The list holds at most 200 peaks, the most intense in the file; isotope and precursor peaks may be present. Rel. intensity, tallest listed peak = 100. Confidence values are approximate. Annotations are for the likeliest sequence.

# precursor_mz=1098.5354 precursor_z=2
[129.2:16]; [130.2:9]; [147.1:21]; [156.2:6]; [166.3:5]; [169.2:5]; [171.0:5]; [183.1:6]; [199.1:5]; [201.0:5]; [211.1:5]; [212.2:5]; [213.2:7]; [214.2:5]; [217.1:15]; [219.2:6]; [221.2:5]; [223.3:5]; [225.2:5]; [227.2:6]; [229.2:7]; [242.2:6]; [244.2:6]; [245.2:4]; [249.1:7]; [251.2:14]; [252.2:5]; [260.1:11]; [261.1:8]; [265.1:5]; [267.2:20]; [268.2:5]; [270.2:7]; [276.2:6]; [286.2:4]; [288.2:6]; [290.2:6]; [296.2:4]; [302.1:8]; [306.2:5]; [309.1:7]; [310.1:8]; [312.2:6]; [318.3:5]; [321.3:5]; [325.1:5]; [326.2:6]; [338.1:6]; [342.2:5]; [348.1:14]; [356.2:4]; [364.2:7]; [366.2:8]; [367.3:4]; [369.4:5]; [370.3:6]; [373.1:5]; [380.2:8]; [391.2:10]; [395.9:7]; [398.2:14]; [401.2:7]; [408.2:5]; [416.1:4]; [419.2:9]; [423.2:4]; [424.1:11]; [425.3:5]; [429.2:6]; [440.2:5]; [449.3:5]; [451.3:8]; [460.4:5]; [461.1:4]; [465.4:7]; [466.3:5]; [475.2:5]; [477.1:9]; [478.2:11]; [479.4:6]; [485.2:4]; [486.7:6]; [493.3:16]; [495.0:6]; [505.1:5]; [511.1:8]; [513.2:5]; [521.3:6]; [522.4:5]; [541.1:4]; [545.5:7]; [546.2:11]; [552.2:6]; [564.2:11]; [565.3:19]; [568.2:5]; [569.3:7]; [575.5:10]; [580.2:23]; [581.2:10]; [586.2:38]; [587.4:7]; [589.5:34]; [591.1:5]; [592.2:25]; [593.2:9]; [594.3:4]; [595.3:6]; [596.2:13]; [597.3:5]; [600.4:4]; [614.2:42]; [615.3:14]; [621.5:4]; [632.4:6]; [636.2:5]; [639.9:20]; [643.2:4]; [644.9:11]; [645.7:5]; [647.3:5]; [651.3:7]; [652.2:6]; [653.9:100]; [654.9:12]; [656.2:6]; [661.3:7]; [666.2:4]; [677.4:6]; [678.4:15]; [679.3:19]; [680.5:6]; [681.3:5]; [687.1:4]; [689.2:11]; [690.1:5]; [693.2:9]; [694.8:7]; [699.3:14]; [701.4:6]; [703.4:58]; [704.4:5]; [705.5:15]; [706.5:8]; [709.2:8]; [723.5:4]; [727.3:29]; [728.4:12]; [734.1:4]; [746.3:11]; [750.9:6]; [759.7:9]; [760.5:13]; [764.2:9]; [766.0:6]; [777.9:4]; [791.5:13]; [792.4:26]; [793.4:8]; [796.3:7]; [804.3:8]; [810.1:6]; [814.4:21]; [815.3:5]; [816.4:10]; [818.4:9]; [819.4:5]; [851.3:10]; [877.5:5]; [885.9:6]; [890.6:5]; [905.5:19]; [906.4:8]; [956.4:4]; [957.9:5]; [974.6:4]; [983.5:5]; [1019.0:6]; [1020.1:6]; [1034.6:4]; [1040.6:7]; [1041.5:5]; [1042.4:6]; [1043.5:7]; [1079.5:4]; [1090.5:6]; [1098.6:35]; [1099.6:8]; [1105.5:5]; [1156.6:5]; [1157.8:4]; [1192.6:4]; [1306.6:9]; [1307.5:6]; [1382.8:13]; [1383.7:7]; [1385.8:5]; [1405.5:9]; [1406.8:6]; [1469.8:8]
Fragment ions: 147.1 y1 +K, 260.1 y2 +I, 391.2 y3 +M, 478.2 y4 +S, 565.3 y5 +S, 678.4 y6 +L, 791.5 y7 +I, 890.6 y8 +V, 1156.6 y10 +HE, 1382.8 y12 +PE, 1469.8 y13 +S, 217.1 b2 +TD, 348.1 b3 +M, 477.1 b4 +E, 614.2 b5 +H, 727.3 b6 +L, 814.4 b7 +S, 589.5 b10 2+ +PEH, 1306.6 b11 +E, 653.9 b11 2+, 1405.5 b12 +V, 703.4 b12 2+, 816.4 b14 2+ +IL, 129.2 y1-H2O, 242.2 y2-H2O, 199.1 b2-H2O, 596.2 b5-H2O, 709.2 b6-H2O, 796.3 b7-H2O, 586.2 a5, 699.3 a6, 597.3 b5-H2O isotope, 615.3 b5 isotope, 728.4 b6 isotope, 815.3 b7 isotope, 1307.5 b11 isotope, 1383.7 y12 isotope
First choice: TDMEHLSPEHEVILSSMIK
Confidence: confident, 99%
Chemical formula: C94H154N24O32S2 | Calculated monoisotopic mass: 2195.0602 Da | Precursor error: -1.8 ppm | Explained intensity: 35% | Backbone bonds with an ion: 16 of 18 | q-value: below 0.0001 | Source protein: RAB11-binding protein RELCH (RELCH, Q9P260) | Measured neutral mass: 2195.056 Da | Order not shown by the fragments: T1-D2, P8-E9

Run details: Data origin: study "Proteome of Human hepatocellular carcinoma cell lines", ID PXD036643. Origin (species): Homo sapiens. Sample conditions: run type: fraction series; strain: HCCLM3; material: cultured cells; health: hepatocellular carcinoma; medium: DMEM with 10% fetal bovine serum; extract: whole-cell lysate tryptic peptides, high-pH reversed-phase fractionated; fraction: 4. The peptides come from proteins digested with trypsin. Data were collected with HCD fragmentation on Q Exactive HF. Fragments were measured at unit resolution, so match them within 0.5 m/z.